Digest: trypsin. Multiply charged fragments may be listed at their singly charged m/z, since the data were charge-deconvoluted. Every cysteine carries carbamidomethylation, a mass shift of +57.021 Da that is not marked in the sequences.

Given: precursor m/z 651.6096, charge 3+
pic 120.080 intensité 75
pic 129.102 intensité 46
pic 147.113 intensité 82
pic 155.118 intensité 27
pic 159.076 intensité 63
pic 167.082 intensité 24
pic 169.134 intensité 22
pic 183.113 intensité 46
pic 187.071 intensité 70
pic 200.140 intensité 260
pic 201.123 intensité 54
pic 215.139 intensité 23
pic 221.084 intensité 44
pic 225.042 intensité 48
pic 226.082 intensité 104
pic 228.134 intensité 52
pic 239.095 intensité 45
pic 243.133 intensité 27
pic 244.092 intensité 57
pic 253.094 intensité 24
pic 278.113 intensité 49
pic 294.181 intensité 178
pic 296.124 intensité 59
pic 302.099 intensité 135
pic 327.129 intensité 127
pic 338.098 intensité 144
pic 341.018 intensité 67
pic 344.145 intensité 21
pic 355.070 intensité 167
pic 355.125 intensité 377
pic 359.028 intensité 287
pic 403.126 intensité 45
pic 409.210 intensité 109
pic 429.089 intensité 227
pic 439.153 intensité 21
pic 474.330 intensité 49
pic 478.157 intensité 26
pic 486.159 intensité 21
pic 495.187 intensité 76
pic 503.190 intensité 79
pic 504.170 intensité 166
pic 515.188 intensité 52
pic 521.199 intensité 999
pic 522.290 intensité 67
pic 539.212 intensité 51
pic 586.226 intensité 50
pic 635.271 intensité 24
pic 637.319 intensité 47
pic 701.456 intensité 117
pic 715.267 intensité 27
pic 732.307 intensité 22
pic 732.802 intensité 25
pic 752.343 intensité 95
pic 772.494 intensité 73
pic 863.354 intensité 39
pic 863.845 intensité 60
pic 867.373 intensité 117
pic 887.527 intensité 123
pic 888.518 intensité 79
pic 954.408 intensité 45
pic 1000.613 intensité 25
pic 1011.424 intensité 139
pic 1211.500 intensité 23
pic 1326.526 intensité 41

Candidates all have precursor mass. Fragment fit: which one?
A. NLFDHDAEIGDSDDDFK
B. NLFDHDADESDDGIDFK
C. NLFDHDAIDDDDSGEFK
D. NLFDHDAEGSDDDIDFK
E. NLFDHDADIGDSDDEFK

(D)

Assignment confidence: 99%
Peak identities: 120.080 immonium F, 129.102 y1-H2O, 147.113 y1, 200.140 a2, 228.134 b2, 294.181 y2, 344.145 int DDI, 409.210 y3, 515.188 int FDHD, 522.290 y4, 637.319 y5, 732.307 y13 2+, 752.343 y6, 863.354 y15 2+, 867.373 y7, 954.408 y8, 1011.424 y9, 1211.500 y11, 1326.526 y12